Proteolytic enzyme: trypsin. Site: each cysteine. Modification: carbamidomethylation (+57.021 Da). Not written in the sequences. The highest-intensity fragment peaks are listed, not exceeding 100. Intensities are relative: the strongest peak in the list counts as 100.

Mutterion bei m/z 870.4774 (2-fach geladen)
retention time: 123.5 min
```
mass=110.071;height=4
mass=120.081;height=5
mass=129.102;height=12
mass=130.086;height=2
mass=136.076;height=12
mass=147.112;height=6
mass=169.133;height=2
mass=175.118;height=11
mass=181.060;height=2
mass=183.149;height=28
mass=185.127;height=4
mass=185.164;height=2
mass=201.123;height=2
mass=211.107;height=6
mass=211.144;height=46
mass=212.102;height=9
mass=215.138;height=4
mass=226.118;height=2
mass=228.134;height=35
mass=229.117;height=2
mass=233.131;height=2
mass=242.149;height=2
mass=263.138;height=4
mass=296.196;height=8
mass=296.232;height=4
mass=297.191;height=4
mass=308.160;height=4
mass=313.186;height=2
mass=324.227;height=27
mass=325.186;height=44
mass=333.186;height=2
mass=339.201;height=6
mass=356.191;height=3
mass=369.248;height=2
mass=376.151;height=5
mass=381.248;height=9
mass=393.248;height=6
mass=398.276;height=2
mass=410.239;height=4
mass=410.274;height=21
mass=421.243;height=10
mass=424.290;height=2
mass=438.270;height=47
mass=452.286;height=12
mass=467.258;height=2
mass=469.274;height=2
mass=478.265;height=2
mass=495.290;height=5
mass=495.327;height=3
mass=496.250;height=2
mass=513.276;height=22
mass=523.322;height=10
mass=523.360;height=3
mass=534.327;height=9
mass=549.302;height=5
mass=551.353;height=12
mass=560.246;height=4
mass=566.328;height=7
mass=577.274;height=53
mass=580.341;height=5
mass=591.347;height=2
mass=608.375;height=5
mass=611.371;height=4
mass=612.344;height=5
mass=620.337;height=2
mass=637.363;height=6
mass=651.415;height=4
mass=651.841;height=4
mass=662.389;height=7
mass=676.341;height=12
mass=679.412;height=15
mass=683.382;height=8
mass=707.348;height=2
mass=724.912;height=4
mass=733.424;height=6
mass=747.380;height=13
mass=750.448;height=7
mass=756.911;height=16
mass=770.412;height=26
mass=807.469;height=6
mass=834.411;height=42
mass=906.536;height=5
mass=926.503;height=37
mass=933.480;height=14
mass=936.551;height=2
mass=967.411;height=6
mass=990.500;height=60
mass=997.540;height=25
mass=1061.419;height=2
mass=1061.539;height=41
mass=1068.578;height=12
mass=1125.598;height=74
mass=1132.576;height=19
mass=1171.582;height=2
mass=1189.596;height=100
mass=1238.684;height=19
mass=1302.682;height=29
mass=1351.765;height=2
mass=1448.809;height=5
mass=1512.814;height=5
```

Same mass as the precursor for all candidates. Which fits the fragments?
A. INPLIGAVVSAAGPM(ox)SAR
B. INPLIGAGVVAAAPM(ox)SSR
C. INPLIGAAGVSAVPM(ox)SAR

Best fit: C

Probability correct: 99%
Marked peaks:
175.118,y1
183.149,internal PL-28
211.107,b2-17
211.144,internal PL
212.102,internal NP
228.134,b2
242.149,internal IGA
297.191,a3
308.160,b3-17
313.186,internal IGAA
324.227,internal PLI
325.186,b3
333.186,y3
381.248,internal PLIG
410.274,a4
421.243,b4-17
438.270,b4
452.286,internal PLIGA
513.276,y5-64
523.322,internal PLIGAA
523.360,a5
534.327,b5-17
551.353,b5
560.246,y5-17
577.274,y5
591.347,b6-17
608.375,b6
612.344,y6-64
651.415,a7
651.841,y14^2
662.389,b7-17
676.341,y6
679.412,b7
683.382,y7-64
724.912,y16-64^2
733.424,b8-17
747.380,y7
750.448,b8
756.911,y16^2
770.412,y8-64
807.469,b9
834.411,y8
906.536,b10
926.503,y10-64
933.480,y9
990.500,y10
997.540,y11-64
1061.539,y11
1068.578,y12-64
1125.598,y13-64
1132.576,y12
1171.582,y13-18
1189.596,y13
1238.684,y14-64
1302.682,y14
1351.765,y15-64
1448.809,y16-64
1512.814,y16